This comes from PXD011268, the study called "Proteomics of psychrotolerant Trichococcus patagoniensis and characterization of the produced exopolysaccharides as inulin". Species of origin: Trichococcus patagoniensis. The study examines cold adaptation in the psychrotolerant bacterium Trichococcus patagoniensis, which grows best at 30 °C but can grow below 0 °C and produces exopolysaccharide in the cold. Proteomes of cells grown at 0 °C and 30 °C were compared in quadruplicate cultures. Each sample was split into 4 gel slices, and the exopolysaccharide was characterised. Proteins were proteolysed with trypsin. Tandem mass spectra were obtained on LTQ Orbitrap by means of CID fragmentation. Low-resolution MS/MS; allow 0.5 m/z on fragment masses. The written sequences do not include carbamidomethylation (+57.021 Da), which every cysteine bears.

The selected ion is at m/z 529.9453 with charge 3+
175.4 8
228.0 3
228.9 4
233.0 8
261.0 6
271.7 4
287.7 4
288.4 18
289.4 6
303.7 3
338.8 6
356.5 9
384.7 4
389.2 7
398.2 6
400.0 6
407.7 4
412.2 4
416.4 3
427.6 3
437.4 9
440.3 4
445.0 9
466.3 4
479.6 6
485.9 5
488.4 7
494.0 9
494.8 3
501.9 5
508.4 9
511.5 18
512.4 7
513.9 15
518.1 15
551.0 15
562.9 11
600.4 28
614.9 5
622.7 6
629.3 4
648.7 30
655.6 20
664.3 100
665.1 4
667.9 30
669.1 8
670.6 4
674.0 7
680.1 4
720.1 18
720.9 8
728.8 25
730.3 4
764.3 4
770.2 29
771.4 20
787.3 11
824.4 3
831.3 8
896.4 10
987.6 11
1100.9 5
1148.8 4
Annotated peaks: 356.5 = y6++ | 824.4 = y7 | 987.6 = y8 | 551.0 = y9++ | 600.4 = y10++ | 664.3 = y11++ | 728.8 = y12++ | 261.0 = b2 | 389.2 = b3 | 488.4 = b4 | 764.3 = b6 | 511.5 = b9++ | 655.6 = y11-H2O++ | 720.1 = y12-H2O++ | 233.0 = a2
Putative IDs:
  MEQVLYLGSYTKR 99%
PTMs: none; Formula: C71H114N18O21S; Theoretical neutral mass: 1586.8127 Da; Bonds covered: 8 of 12; From protein: 6-phosphogluconolactonase (C8U37_105129, A0A2T5IN36); Residues: 1-13; Species: Trichococcus patagoniensis; Stretches of unproven order: G8-S9, Y10-R13